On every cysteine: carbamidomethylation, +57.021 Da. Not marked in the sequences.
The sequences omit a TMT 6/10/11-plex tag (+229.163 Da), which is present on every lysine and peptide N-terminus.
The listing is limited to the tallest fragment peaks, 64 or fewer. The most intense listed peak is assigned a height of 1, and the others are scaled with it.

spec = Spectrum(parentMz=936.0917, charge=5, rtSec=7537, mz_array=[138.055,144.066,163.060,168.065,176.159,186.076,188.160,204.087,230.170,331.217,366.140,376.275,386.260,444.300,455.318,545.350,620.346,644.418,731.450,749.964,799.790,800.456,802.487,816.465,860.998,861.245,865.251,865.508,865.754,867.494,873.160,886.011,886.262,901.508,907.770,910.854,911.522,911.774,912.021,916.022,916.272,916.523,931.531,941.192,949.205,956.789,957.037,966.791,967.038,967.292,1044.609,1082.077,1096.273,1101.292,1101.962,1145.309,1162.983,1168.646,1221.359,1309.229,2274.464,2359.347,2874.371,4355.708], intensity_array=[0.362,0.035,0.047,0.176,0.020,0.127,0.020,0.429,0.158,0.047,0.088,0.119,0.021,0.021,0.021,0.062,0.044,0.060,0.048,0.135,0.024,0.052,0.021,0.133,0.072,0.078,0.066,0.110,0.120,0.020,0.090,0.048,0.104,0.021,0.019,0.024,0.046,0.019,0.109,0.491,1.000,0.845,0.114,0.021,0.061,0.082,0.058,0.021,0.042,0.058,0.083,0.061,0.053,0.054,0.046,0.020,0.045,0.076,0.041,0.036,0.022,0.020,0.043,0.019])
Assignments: HexNAc fragment 138.055 | HexNAc fragment 144.066 | HexNAc-2H2O 168.065 | HexNAc-H2O 186.076 | HexNAc 204.087 | tag ion 230.170 | b(1) 331.217 | HexHexNAc 366.140 | y(1) 376.275 | b(2) 444.300 | internal PK 455.318 | b(3) 545.350 | y(3) 620.346 | b(4) 644.418 | b(5) 731.450 | b(10) 2+ 749.964 | b(6) 802.487 | y(5) 816.465 | Y0 4+ 865.251 | Y0 4+ 13C 865.508 | Y0 4+ 13C2 865.754 | Y1 4+ 916.022 | Y1 4+ 13C 916.272 | Y1 4+ 13C2 916.523 | b(7) 931.531 | Y2 4+ 966.791 | Y2 4+ 13C 967.038 | Y2 4+ 13C2 967.292 | b(8) 1044.609
Candidate sequences:
1. TITVSAELPKPSISSN(HexNAc2Hex5)NSKPVEDK at M+2 - fairly high
Modified residues: an N-glycan of composition HexNAc2Hex5 on N16
Intensity explained: 76%
Bond coverage: 12 of 23
Source protein: Cell adhesion molecule CEACAM5 (CEACAM5, P06731)
Organism: Homo sapiens
Residues whose order the peaks leave open: P9-K10, P11-K19, P20-V21, E22-D23

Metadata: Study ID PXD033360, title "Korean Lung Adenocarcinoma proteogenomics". Sample source (organism): Homo sapiens. Sample conditions: material: lung tissue; clinical group: never-smoker lung adenocarcinoma without EGFR or ALK alteration; extract: tryptic peptides, high-pH reversed-phase fraction, global proteome; fraction: 6. Peptides were generated by digestion with trypsin. Run on Q Exactive, fragmented with HCD.